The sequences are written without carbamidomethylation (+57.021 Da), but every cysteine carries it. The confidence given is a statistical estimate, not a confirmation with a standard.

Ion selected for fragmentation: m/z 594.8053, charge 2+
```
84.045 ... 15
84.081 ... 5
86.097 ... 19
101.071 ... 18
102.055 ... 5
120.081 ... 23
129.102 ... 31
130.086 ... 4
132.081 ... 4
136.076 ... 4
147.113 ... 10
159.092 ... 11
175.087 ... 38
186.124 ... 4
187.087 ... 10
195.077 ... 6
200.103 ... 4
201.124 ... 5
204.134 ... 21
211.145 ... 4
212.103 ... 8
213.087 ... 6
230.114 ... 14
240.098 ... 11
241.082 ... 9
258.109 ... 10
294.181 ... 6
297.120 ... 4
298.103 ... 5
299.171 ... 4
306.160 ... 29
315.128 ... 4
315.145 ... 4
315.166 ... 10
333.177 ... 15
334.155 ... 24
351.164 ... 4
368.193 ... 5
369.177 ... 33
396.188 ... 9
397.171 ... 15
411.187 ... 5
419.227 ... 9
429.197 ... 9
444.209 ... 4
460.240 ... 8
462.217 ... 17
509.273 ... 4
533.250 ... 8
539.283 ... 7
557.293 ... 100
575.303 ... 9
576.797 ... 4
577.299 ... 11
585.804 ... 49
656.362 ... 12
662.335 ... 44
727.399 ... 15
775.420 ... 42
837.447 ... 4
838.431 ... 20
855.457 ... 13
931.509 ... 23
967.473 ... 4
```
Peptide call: FWQAVPPSEK
Est. probability: 99%
Runners-up: none in contention
Formula: C57H81N13O15
Theoretical neutral mass: 1187.5975 Da
Precursor mass error: -1.2 ppm
Share of listed intensity explained: 52%
Bonds covered: 6 of 9
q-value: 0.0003
Measured neutral mass: 1187.596 Da
Residues whose order the peaks leave open: F1-W2, P7-E9
Assigned peaks:
```
84.045 ... 15 immonium E-H2O
84.081 ... 5 immonium K-NH3
86.097 ... 19 unassigned
101.071 ... 18 immonium Q
102.055 ... 5 immonium E
120.081 ... 23 immonium F
129.102 ... 31 y1-H2O
130.086 ... 4 y1-NH3
132.081 ... 4 unassigned
136.076 ... 4 unassigned
147.113 ... 10 y1
159.092 ... 11 immonium W
175.087 ... 38 unassigned
186.124 ... 4 unassigned
187.087 ... 10 unassigned
195.077 ... 6 unassigned
200.103 ... 4 QA internal
201.124 ... 5 unassigned
204.134 ... 21 unassigned
211.145 ... 4 unassigned
212.103 ... 8 unassigned
213.087 ... 6 unassigned
230.114 ... 14 unassigned
240.098 ... 11 unassigned
241.082 ... 9 unassigned
258.109 ... 10 unassigned
294.181 ... 6 VPP internal
297.120 ... 4 unassigned
298.103 ... 5 unassigned
299.171 ... 4 QAV internal
306.160 ... 29 a2
315.128 ... 4 unassigned
315.145 ... 4 WQ internal
315.166 ... 10 unassigned
333.177 ... 15 unassigned
334.155 ... 24 b2
351.164 ... 4 unassigned
368.193 ... 5 unassigned
369.177 ... 33 unassigned
396.188 ... 9 unassigned
397.171 ... 15 unassigned
411.187 ... 5 PPSE internal
419.227 ... 9 y8-H2O++
429.197 ... 9 unassigned
444.209 ... 4 unassigned
460.240 ... 8 y4
462.217 ... 17 b3
509.273 ... 4 unassigned
533.250 ... 8 b4
539.283 ... 7 y5-H2O
557.293 ... 100 y5
575.303 ... 9 unassigned
576.797 ... 4 unassigned
577.299 ... 11 unassigned
585.804 ... 49 precursor-H2O++
656.362 ... 12 y6
662.335 ... 44 unassigned
727.399 ... 15 y7
775.420 ... 42 unassigned
837.447 ... 4 y8-H2O
838.431 ... 20 y8-NH3
855.457 ... 13 y8
931.509 ... 23 unassigned
967.473 ... 4 unassigned
```

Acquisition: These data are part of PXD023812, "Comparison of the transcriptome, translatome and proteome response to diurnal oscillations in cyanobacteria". Sample species: Synechocystis sp. PCC 6803 substr. GT-I. Experimental condition: strain: PCC 6803 substrain GT-I; material: cells; medium: BG-11; setting: turbidostat photobioreactor, artificial day-night light regime, 7% CO2. Proteins were digested with trypsin. Tandem mass spectra were obtained on Q Exactive HF by means of HCD fragmentation.